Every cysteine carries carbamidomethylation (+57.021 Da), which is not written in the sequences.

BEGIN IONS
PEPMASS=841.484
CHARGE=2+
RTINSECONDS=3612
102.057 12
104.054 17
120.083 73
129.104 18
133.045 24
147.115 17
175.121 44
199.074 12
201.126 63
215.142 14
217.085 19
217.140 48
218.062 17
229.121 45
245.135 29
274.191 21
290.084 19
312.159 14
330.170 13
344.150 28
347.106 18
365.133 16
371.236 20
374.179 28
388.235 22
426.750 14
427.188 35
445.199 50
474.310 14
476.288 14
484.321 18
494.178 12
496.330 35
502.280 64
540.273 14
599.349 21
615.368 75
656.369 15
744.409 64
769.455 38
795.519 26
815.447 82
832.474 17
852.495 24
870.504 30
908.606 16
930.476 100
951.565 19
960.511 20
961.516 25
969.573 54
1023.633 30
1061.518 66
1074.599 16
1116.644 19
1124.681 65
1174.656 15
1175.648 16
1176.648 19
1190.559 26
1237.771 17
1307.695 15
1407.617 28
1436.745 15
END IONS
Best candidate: DLDTLTDLSLVHLVK - 0.99
Modified residues: none
Elemental formula: C75H128N18O25
Theoretical neutral mass: 1680.9298 Da
Explained intensity: 27%
Cleavages seen: 9 of 14
Protein match: Glutamate--tRNA ligase (gltX, A0AAW9K4M5)
Protein positions: 335-349
Protein's organism: Carnobacterium maltaromaticum
Specificity: one end was not made by the enzyme
Ion assignments:
y1	147.115
y4	496.330
y7	795.519
y8	908.606
y9	1023.633
y10	1124.681
y11	1237.771
b2	229.121
b3	344.150
b4	445.199
y1-H2O	129.104
b4-H2O	427.188
b5-H2O	540.273
a2	201.126
precursor-H2O^2	832.474
internal LDT-H2O	312.159
internal LDT	330.170

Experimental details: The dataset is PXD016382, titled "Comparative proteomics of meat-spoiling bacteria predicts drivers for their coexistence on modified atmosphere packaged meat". Conditions of this sample: material: bacterial cells; medium: meat simulation medium; time: exponential growth phase. Peptides were produced with trypsin as the protease. Spectra were recorded on Q Exactive HF-X using HCD fragmentation.